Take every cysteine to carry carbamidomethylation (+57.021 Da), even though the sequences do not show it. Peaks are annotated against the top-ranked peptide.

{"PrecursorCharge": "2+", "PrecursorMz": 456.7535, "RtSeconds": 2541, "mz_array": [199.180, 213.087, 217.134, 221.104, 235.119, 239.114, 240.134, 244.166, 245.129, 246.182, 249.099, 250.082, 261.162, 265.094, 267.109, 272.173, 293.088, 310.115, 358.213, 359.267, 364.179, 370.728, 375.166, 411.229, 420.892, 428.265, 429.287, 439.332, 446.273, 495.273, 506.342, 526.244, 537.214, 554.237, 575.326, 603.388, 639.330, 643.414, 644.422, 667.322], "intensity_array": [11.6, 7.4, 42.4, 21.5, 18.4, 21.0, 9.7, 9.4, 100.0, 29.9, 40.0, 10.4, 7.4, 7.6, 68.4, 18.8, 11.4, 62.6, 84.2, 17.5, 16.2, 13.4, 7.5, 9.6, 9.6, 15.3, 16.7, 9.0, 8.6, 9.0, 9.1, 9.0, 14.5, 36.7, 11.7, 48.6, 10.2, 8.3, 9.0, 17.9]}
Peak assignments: int(PFL) 358.213, b2 310.115, y5 603.388, b4 554.237, y2 246.182, b5 667.322, y3 359.267, y6²⁺ 370.728, a5 639.330, a4 526.244, int(HPFL) 495.273
Ranking:
#1 [Carbamyl]-EHPFLVK | moderate, 75%
#2 none of these | very weak, 25%
Measured neutral mass: 911.492 Da

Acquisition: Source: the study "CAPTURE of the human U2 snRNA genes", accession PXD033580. The biological source of the sample is Homo sapiens. The sample: strain: HEK293 stably expressing dCas9BAP and BirA; material: crosslinked chromatin; treatment: no guide (dCas9 alone); extract: streptavidin pull-down of biotinylated dCas9 (CAPTURE). Peptides were produced with trypsin as the protease. Instrument: Q Exactive (fragmentation by HCD).